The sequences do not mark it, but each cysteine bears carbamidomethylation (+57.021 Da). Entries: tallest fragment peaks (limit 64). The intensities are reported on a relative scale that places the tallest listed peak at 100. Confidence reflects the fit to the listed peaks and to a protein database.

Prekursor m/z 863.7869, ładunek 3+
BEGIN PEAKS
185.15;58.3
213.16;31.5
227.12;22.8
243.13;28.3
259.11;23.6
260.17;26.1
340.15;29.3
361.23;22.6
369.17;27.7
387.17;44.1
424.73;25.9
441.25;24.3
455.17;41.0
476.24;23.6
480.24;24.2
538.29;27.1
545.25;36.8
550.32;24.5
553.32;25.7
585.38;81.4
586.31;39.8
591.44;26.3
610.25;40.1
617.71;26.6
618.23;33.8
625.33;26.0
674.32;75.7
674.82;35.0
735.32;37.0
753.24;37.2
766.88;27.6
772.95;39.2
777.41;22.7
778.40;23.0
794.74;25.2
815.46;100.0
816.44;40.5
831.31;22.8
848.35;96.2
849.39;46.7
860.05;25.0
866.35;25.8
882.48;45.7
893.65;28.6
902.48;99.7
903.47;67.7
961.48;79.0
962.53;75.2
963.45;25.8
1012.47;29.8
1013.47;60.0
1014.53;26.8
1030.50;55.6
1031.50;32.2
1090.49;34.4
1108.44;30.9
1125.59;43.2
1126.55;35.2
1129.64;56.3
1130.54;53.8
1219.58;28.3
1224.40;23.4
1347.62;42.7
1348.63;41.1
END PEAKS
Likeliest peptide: LPDSHLNAIQEEIVQSPELDTIK
Assignment confidence: almost certain, 99%
Close rivals: none
Mods: none; Molecular formula: C113H185N29O40; Error: +2.1 ppm; Share of listed intensity explained: 45%; Backbone bonds with an ion: 14 of 22; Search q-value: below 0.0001; From protein: Uncharacterized protein (Tery_2373, Q112I1); Location: 201-223; Species: Trichodesmium erythraeum; Neutral mass: 2588.339 Da
Fragment annotation: 243.13 [y2-17]; 260.17 [y2]; 361.23 [y3]; 424.73 [b8^2]; 476.24 [y4]; 545.25 [b10^2]; 550.32 [b5]; 610.25 [b11^2]; 674.32 [b12^2]; 777.41 [b7]; 815.46 [y7]; 816.44 [y7 M+1]; 831.31 [b8-17]; 848.35 [b8]; 849.39 [b8 M+1]; 902.48 [y8]; 903.47 [y8 M+1]; 961.48 [b9]; 1012.47 [y9-18]; 1030.50 [y9]; 1031.50 [y9 M+1]; 1129.64 [y10]; 1347.62 [b12]; 1348.63 [b12 M+1]

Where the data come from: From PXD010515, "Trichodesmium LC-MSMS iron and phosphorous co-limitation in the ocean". organism=Trichodesmium erythraeum IMS101. Sample conditions: strain: IMS101. Protease for the digest: trypsin. These spectra were measured on Orbitrap Fusion. MS2 resolution: low (0.5 m/z tolerance).